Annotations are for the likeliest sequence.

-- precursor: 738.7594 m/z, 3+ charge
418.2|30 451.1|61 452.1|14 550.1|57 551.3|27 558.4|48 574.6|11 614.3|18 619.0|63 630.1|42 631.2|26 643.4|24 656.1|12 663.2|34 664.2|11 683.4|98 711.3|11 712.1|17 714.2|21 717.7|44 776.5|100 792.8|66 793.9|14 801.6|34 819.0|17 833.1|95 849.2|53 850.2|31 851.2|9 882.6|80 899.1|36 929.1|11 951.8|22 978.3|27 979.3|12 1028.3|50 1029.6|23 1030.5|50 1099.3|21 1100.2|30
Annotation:
- y1, 451.1
- y3, 663.2
- y5, 849.2
- y6, 978.3
- y7^2+, 558.4
- y9^2+, 643.4
- y12^2+, 792.8
- y14^2+, 899.1
- b1, 418.2
- b3, 630.1
- b6, 929.1
- b8, 1099.3
- b9^2+, 619.0
- b10^2+, 683.4
- b11^2+, 712.1
- b12^2+, 776.5
- b13^2+, 833.1
- b14^2+, 882.6
- y2 or b8^2+, 550.1
- y1 isotope, 452.1
- y3 isotope, 664.2
- y6 isotope, 979.3
What it could be:
  (+304.21)-LPDIGEGIHEGEIVK(+304.21) [99%]
Explained intensity: 69%
Precursor neutral mass: 2213.256 Da
Order not shown by the fragments: P2-D3, I4-E6, G7-I8

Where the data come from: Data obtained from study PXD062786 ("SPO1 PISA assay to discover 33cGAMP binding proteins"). Sample from Bacillus phage SPO1. Recorded for this sample: material: phage-infected cell lysate; extract: soluble protein after heat treatment (PISA); multiplexed conditions: buffer control, 3′3′-cGAMP 200 µM, 3′3′-cGG 200 µM; heat gradient 48–58 °C. Proteolysis: trypsin. Run on Orbitrap Eclipse, fragmented with CID. Fragments were measured at unit resolution, so match them within 0.5 m/z.